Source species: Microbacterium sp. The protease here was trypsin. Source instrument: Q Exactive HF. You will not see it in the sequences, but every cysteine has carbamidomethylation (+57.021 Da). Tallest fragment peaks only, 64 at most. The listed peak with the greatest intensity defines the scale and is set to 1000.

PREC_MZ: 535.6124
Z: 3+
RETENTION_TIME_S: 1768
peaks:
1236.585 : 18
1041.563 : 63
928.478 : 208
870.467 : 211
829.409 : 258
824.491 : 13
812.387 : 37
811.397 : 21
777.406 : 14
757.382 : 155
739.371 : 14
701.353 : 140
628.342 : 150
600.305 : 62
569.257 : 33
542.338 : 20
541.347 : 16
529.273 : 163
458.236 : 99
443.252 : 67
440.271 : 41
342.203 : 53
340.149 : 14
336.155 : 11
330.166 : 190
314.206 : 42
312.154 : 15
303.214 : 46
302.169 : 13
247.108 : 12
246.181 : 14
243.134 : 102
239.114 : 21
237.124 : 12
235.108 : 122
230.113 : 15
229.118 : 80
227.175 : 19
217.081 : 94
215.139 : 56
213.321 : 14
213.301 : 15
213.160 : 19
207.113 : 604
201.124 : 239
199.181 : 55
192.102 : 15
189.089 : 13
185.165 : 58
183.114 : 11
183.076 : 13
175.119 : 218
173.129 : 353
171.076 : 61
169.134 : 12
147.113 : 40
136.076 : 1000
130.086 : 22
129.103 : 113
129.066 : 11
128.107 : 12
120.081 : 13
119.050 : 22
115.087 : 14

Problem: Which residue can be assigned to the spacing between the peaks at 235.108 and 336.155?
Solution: The gap amounts to 101.047; the matching residue is threonine (T) at residue mass 101.048.

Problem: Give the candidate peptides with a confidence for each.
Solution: AYTDLLVQTCHKR
Match confidence: 0.99

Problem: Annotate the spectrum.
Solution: 136.076 = imm(Y); 175.119 = y1; 185.165 = LV-CO internal; 189.089 = TD-CO internal; 199.181 = LL-CO internal; 207.113 = a2; 213.160 = LV internal; 217.081 = TD internal; 227.175 = LL internal; 229.118 = DL internal; 230.113 = QT internal; 235.108 = b2; 303.214 = y2; 312.154 = TDL-H2O internal; 330.166 = TDL internal; 336.155 = b3; 342.203 = DLL internal; 440.271 = y3; 600.305 = y4; 701.353 = y5; 811.397 = y6-H2O; 812.387 = y6-NH3; 829.409 = y6; 928.478 = y7; 1041.563 = y8
Another precursor seems to contribute: TVIEVAGPER (2+), giving 201.124 = b2; 314.206 = b3; 443.252 = b4; 458.236 = y4; 529.273 = y5; 628.342 = y6; 757.382 = y7; 870.467 = y8